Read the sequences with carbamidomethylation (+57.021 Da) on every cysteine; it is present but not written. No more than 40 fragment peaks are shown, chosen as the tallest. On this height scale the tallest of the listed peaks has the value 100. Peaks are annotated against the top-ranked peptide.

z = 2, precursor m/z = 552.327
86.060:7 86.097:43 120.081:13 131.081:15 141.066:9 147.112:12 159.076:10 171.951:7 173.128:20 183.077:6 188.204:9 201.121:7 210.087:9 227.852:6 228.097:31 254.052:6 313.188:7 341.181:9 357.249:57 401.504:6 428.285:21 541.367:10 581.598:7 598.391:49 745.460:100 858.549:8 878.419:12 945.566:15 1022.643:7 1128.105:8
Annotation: y1 147.112; y3 357.249; y4 428.285; y5 541.367; y6 598.391; y7 745.460; y8 858.549; y9 945.566; b2 159.076; b2-H2O 141.066; b3-H2O 228.097; b4-H2O 341.181; a2 131.081; int(SI-CO) 173.128; int(SI) 201.121; imm(L/I) 86.097; imm(F) 120.081
Proposed sequence: GTSIFGLAPLK (0.99)
Elemental formula: C52H86N12O14
Theoretical neutral mass: 1102.6386 Da
Intensity explained: 81%
Bonds covered: 8 of 10
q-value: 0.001
Source protein: Alkaline phosphatase (Alpi, F8VPQ6)
Stretches of unproven order: G1-T2, P9-L10

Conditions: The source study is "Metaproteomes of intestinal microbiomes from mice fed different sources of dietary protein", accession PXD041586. Conditions of this sample: strain: C57BL/6J; material: feces; treatment: 20% casein protein diet. Digest: trypsin. The spectra come from Q Exactive HF, and fragmentation was by HCD.